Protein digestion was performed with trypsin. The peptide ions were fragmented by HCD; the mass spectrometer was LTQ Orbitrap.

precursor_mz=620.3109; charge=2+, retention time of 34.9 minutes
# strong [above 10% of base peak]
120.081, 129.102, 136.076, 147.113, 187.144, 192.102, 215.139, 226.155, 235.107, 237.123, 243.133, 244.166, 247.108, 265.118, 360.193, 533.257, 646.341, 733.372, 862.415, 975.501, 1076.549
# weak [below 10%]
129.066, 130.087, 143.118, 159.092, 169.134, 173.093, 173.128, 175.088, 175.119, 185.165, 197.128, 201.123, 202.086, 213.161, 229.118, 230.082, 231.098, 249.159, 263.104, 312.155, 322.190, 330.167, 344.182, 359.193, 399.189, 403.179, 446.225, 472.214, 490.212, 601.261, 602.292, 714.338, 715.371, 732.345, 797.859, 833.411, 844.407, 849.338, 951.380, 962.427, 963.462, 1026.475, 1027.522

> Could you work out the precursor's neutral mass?
M = (m/z − 1.00728) × 2 = 1238.607 Da.

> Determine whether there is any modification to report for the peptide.
None.

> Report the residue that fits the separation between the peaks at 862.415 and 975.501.
A difference of 113.086 is observed; it matches leucine or isoleucine (L/I), residue mass 113.084.

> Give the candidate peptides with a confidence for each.
YTLESLSSDPK
How sure: high, 99%

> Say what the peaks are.
y1-H2O+ 129.102, y1-NH3+ 130.087, immonium Y 136.076, y1+ 147.113, int SL-CO 173.128, int TL-CO 187.144, int TL-H2O 197.128, int SL 201.123, int TL 215.139, y2-H2O+ 226.155, a2+ 237.123, int LE 243.133, y2+ 244.166, b2-H2O+ 247.108, b2+ 265.118, int LES-H2O 312.155, int LES 330.167, int TLE 344.182, y3+ 359.193, b3-H2O+ 360.193, int LSSD 403.179, y4+ 446.225, y5+ 533.257, y6+ 646.341, y7+ 733.372, y8-H2O+ 844.407, y8+ 862.415, y9+ 975.501, y10+ 1076.549

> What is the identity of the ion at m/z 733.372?
At m/z 733.372 the ion is y7+, which denotes the last 7 residues (SLSSDPK), charge 1+.

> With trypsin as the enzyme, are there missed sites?
None were missed.

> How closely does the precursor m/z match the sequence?
Calculation gives m/z 620.3088, hence an error of +3.4 ppm.

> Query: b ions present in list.
b2.